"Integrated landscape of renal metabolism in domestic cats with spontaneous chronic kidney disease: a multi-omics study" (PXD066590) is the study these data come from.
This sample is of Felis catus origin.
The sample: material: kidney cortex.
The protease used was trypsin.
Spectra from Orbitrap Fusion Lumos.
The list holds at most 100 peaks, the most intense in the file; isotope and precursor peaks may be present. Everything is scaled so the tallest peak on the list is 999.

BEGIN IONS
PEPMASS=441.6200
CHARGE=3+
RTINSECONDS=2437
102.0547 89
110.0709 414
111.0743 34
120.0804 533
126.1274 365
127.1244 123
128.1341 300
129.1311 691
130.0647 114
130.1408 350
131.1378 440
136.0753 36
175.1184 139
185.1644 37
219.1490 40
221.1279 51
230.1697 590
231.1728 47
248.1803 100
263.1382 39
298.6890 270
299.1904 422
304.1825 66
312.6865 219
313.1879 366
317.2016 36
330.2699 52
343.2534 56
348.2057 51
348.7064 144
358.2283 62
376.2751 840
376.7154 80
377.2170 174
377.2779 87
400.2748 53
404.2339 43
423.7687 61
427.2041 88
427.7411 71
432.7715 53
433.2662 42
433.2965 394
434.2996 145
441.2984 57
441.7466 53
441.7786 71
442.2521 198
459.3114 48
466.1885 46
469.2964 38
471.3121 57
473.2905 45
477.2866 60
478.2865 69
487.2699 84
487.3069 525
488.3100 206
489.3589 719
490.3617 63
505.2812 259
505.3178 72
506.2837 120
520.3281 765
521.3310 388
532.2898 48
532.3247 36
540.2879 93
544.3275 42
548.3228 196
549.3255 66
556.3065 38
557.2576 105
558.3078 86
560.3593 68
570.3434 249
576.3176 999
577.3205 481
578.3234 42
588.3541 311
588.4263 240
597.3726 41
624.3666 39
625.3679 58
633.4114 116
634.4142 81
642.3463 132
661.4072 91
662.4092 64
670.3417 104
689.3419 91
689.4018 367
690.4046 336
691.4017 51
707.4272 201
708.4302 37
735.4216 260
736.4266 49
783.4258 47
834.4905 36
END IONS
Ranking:
1. K[TMT6plex]ETFVLK[TMT6plex] (confidence 0.80)
Explained peaks: immonium E 102.0547 | immonium F 120.0804 | reporter 126.1274 | reporter 127.1244 | reporter 128.1341 | reporter 129.1311 | reporter 130.1408 | reporter 131.1378 | whole tag 230.1697 | whole tag 13C 231.1728 | a1 330.2699 | y1 376.2751 | y1 13C 377.2779 | a2 459.3114 | b2-H2O 469.2964 | b2 487.3069 | b2 13C 488.3100 | y2 489.3589 | y2 13C 490.3617 | a3 560.3593 | b3-H2O 570.3434 | b3 588.3541 | y3 588.4263 | a4 707.4272 | a4 13C 708.4302 | b4 735.4216 | b4 13C 736.4266 | b5 834.4905